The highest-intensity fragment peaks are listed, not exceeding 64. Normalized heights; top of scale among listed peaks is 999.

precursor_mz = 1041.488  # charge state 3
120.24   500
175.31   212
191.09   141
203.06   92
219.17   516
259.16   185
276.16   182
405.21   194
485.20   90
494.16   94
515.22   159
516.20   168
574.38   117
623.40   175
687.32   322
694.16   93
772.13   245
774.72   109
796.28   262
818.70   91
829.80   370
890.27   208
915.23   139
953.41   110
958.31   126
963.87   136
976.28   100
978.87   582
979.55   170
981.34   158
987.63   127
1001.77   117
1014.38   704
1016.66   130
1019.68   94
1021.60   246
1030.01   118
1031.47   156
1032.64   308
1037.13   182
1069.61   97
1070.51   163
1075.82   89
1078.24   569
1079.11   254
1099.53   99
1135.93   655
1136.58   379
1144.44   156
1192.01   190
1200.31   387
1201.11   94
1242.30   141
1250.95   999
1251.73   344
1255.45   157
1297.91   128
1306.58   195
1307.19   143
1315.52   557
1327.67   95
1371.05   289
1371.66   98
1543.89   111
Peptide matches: {"FAFQETEDQANAIDAVLDDLNAGRPMDR": "99%"}
Modifications: none
Explained intensity: 50%
Cleavages seen: 13 of 27
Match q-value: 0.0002
Species: Methylorubrum extorquens
Measured neutral mass: 3121.442 Da
Assignments:
120.24   500 immonium F
175.31   212 y1
191.09   141 a2
203.06   92 ?
219.17   516 b2
259.16   185 ?
276.16   182 ?
405.21   194 ?
485.20   90 ?
494.16   94 b4
515.22   159 y14+++ or y9++
516.20   168 ?
574.38   117 ?
623.40   175 b5
687.32   322 y12++
694.16   93 ?
772.13   245 y14++
774.72   109 ?
796.28   262 ?
818.70   91 ?
829.80   370 y15++
890.27   208 ?
915.23   139 ?
953.41   110 ?
958.31   126 ?
963.87   136 ?
976.28   100 ?
978.87   582 y18++
979.55   170 ?
981.34   158 ?
987.63   127 ?
1001.77   117 ?
1014.38   704 y19++
1016.66   130 ?
1019.68   94 ?
1021.60   246 ?
1030.01   118 ?
1031.47   156 ?
1032.64   308 ?
1037.13   182 ?
1069.61   97 ?
1070.51   163 ?
1075.82   89 ?
1078.24   569 y20++
1079.11   254 ?
1099.53   99 ?
1135.93   655 y21++
1136.58   379 ?
1144.44   156 y10
1192.01   190 ?
1200.31   387 y22++
1201.11   94 ?
1242.30   141 ?
1250.95   999 y23++
1251.73   344 ?
1255.45   157 ?
1297.91   128 ?
1306.58   195 ?
1307.19   143 ?
1315.52   557 y24++
1327.67   95 ?
1371.05   289 ?
1371.66   98 ?
1543.89   111 ?

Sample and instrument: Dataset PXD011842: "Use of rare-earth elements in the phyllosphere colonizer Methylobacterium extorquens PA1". Species of origin: Methylorubrum extorquens PA1. Experimental condition: strain: PA1; material: bacterial cells. The proteins underwent trypsin digestion. Which instrument and fragmentation? Orbitrap Fusion and HCD. MS2 resolution: low (0.5 m/z tolerance).